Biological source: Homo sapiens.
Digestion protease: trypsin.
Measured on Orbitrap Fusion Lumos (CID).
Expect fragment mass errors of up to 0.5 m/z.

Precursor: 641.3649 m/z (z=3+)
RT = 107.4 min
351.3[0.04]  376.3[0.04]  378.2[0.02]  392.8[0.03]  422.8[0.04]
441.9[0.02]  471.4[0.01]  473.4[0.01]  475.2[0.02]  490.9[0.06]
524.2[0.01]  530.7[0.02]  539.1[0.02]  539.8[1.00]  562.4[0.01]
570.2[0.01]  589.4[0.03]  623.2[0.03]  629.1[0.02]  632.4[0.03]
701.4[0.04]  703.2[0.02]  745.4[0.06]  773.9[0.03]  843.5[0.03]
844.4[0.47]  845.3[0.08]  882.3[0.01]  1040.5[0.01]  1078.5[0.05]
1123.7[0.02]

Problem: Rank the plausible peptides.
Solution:
* [+229.1629]-LSAMLVPVT[+79.9663]PEVK[+229.1629] (confidence 0.99)

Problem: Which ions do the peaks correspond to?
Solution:
y4++ 351.3
y1 376.3
y5-H3PO4++ 392.8
b6++ 422.8
y2 475.2
y7-H3PO4++ 490.9
y7++ 539.8
y8++ 589.4
b4 632.4
y4 701.4
b5 745.4
b12++ 773.9
b6 844.4
b6 isotope 845.3
b8 1040.5
y7 1078.5
b9-H3PO4 1123.7

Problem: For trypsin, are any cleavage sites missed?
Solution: Missed cleavages: none.

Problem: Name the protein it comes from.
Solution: High mobility group nucleosome-binding domain-containing protein 5 (HMGN5, P82970), residues 23 to 35.

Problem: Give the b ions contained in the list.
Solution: b4, b5, b6, b8 and b12.

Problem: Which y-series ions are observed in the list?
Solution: y1, y2, y4, y7 and y8.